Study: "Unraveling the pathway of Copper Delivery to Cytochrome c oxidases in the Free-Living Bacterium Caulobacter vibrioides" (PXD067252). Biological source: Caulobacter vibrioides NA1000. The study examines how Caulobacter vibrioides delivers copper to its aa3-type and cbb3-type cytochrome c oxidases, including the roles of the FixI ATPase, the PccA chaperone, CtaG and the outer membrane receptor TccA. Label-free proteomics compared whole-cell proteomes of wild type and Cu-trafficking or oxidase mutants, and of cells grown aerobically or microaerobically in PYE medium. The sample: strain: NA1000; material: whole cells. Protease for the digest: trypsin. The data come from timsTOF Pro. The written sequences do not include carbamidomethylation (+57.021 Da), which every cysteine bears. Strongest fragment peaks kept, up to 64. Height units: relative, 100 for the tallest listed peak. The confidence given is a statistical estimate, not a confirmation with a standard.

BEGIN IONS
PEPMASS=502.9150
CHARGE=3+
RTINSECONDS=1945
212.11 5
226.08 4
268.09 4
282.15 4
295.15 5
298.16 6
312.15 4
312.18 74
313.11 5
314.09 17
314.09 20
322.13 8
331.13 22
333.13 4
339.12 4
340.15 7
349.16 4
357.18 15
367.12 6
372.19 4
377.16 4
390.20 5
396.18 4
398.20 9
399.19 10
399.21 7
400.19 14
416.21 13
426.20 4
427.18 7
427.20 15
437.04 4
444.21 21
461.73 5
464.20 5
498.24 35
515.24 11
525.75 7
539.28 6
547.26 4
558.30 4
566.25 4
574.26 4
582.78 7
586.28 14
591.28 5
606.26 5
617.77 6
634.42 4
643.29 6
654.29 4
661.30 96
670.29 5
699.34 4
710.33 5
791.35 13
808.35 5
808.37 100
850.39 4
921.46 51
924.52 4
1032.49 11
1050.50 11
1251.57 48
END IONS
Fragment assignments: 808.37 y(6), 661.30 y(5), 312.18 y(2), 921.46 y(7), 1251.57 y(10), 498.24 y(4), 331.13 internal SNE, 444.21 internal ISNE, 427.20 y(3), 357.18 internal NEL, 586.28 b(6), 791.35 y(6)-NH3, 1050.50 y(8), 1032.49 y(8)-H2O, 525.75 y(8)^2, 582.78 y(9)^2, 617.77 y(10)-NH3^2, 643.29 y(5)-H2O, 390.20 internal ELF, 295.15 y(2)-NH3, 574.26 y(9)-NH3^2, 396.18 y(6)-NH3^2, 372.19 internal ELF-H2O
Candidate sequences:
#1 AAISNELFYADHR (99%)
Modified residues: none; Precursor error: -2.1 ppm; Explained intensity: 69%; Cleavages seen: 9 of 12; From protein: DUF4198 domain-containing protein (CCNA_03157, A0A0H3CE32); Specificity: one end was not made by the enzyme